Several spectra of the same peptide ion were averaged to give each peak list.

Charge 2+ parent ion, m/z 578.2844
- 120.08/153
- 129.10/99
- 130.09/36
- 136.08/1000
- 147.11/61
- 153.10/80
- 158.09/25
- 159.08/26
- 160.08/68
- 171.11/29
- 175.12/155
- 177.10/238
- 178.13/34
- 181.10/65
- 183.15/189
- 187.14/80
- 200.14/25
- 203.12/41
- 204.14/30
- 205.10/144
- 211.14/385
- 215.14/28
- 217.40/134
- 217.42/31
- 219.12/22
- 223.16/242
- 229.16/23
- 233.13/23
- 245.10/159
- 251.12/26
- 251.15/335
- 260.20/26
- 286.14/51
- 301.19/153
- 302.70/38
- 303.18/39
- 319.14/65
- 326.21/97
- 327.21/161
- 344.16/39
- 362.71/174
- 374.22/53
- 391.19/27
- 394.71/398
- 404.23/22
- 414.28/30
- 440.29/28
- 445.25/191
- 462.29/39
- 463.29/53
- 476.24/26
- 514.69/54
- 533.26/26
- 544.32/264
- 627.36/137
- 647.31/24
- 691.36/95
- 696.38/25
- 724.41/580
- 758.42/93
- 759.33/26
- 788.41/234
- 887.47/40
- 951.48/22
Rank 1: GFYPM(ox)VAAQR - firm, 99%
Elemental formula: C52H78N14O14S
Bond coverage: 8 of 9
Stretches of unproven order: G1-F2
Assigned peaks: 136.08 immonium Y; 724.41 y7-CH4SO; 394.71 y7(2+); 544.32 y5; 177.10 a2; 788.41 y7; 445.25 y4; 362.71 y7-CH4SO(2+); 245.10 int(PM(ox)); 175.12 y1; 120.08 immonium F; 205.10 b2; 627.36 y6-CH4SO; 691.36 y6; 374.22 y3; 887.47 y8-CH4SO; 344.16 int(PM(ox)V); 303.18 y2; 171.11 int(VA); 476.24 y8(2+); 158.09 y1-NH3; 951.48 y8

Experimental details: Sample origin: Escherichia coli. The fragmentation method was HCD.